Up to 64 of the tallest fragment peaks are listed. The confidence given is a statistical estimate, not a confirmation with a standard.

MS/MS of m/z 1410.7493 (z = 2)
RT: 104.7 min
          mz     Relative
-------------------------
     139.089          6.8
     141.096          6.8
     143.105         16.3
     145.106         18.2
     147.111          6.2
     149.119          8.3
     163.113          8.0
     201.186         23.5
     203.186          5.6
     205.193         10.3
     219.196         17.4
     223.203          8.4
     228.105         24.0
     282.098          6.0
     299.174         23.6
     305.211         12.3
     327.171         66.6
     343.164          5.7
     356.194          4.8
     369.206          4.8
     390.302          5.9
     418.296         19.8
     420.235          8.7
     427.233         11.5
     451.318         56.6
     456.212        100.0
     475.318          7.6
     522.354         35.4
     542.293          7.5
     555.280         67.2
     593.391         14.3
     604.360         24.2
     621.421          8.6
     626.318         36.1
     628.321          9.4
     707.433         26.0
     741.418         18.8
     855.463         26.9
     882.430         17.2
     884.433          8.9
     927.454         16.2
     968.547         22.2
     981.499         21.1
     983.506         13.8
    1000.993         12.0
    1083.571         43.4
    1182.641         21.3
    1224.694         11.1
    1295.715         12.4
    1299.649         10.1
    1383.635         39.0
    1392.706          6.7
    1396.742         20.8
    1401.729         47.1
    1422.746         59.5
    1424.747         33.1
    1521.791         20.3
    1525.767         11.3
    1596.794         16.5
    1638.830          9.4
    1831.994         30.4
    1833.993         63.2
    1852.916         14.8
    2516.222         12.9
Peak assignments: 299.17 internal-INA, 305.21 intact tag, 390.30 a1, 418.30 b1, 451.32 y1, 475.32 b2, 522.35 y2, 593.39 y3, 604.36 b3, 707.43 y4, 741.42 b4, 855.46 b5, 927.45 b14++, 968.55 b6, 1000.99 b15++, 1083.57 b7, 1182.64 b8, 1224.69 y8, 1295.72 b9, 1396.74 y10, 1525.77 y11
Peptide call: (+304.21)-LGEHNIDVLEGN(+0.98)EQFINAAK(+304.21)
Chance of being right: 0.95
Could also be: none found
Mods: an iTRAQ 8-plex tag on the N-terminus, deamidation on N12 and an iTRAQ 8-plex tag on K20
Cleavages seen: 17 of 19
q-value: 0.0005
Order not shown by the fragments: G11-N12, E13-Q14

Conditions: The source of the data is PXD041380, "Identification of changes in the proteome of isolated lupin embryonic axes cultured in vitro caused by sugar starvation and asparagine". Organisms in this study: Lupinus albus and Lupinus mutabilis. Experimental condition: material: embryonic axes; time: 96 h in vitro culture; medium: Heller medium. The protease used was trypsin. The mass spectrometer used for acquisition was Q Exactive.